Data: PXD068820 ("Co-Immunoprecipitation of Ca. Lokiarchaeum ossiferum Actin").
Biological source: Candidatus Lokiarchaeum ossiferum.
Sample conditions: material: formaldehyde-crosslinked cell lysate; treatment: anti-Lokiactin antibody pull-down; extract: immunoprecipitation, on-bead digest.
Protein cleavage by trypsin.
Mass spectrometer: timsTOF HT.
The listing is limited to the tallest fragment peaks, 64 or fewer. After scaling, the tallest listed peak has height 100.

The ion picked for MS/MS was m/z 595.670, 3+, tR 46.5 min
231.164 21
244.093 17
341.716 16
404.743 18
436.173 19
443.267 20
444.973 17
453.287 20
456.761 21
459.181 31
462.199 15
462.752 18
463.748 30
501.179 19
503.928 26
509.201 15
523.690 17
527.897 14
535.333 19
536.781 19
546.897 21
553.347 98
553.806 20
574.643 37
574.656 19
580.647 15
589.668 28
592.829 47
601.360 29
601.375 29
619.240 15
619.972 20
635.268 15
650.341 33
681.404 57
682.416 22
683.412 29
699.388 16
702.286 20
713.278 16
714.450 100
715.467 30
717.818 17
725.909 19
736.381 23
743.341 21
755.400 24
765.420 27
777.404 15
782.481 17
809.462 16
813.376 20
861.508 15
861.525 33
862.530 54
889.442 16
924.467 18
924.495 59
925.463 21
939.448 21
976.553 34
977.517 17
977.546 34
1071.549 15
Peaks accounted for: internal SQQD (459.181), b8++ (462.752), b5-H2O (535.333), b5 (553.347), precursor-H2O+++ (589.668), b10++ (592.829), y5 (601.360), b6 (681.404), b12++ (699.388), y6 (714.450), y13++ (765.420), b7 (809.462), y7 (861.525), b8 (924.495), y8 (976.553), b9 (1071.549)
Proposed sequence: VRPISQQDFLNVIQK - 99%
Molecular formula: C80H133N23O23
Theoretical neutral mass: 1783.9945 Da
Share of listed intensity explained: 38%
Bonds covered: 8 of 14
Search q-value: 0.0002
Protein: Cell division protein C (NEF87_001466, A0ABY6HRJ4)
Species: Candidatus Lokiarchaeum
Precursor neutral mass: 1783.988 Da
Residues the ladder does not order: V1-R2, P3-S5, N11-V12, I13-K15